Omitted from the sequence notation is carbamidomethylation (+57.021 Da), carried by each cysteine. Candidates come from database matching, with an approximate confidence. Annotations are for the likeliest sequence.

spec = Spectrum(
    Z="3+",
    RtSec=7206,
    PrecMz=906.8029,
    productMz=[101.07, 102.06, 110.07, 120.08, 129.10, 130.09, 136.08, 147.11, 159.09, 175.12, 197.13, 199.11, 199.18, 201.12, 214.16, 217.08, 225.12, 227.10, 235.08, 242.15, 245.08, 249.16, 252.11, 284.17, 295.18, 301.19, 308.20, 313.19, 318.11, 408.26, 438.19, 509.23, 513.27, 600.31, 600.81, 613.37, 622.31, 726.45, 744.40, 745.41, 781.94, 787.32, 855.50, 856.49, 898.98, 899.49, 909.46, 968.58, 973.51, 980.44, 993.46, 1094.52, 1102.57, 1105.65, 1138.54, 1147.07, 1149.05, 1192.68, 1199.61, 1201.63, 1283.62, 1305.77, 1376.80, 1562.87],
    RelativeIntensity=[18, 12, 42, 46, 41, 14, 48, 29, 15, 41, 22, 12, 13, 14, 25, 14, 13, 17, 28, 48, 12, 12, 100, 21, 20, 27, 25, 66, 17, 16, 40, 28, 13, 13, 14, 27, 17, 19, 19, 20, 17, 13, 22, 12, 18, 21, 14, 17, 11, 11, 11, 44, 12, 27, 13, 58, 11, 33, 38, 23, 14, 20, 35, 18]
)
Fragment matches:
m/z 147.11: y(1)
m/z 284.17: y(2)
m/z 745.41: y(6)
m/z 973.51: y(8)
m/z 1199.61: y(10)
m/z 600.31: y(10)²⁺
m/z 1147.07: y(21)²⁺
m/z 242.15: b(2)
m/z 313.19: b(3)
m/z 129.10: y(1)-H2O
m/z 130.09: y(1)-NH3
m/z 1138.54: y(21)-NH3²⁺
m/z 225.12: b(2)-NH3
m/z 295.18: b(3)-H2O
m/z 408.26: b(4)-H2O
m/z 101.07: a(1)
m/z 214.16: a(2)
m/z 308.20: int LPP
m/z 102.06: imm E
m/z 110.07: imm H
m/z 120.08: imm F
m/z 600.81: y(10)²⁺ iso1
Best hit: QLALPPLPTTSNNGDPELDSFNIHK [very likely, 90%]
Elemental formula: C120H188N32O40; Calculated monoisotopic mass: 2717.3661 Da; Precursor error: +7.7 ppm; Intensity explained: 39%; Bond coverage: 8 of 24; Source protein: Mitochondrial 15S rRNA processing factor CCM1 (PPR7, A0A1D8PIL7); Location: 390-414; Organism: Candida albicans

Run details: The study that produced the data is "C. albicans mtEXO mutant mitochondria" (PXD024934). The sample was prepared from Candida albicans. Recorded for this sample: material: isolated mitochondria; extract: FASP trypsin digest. The protein sample was treated with trypsin for digestion. Which instrument and fragmentation? LTQ Orbitrap Elite and HCD.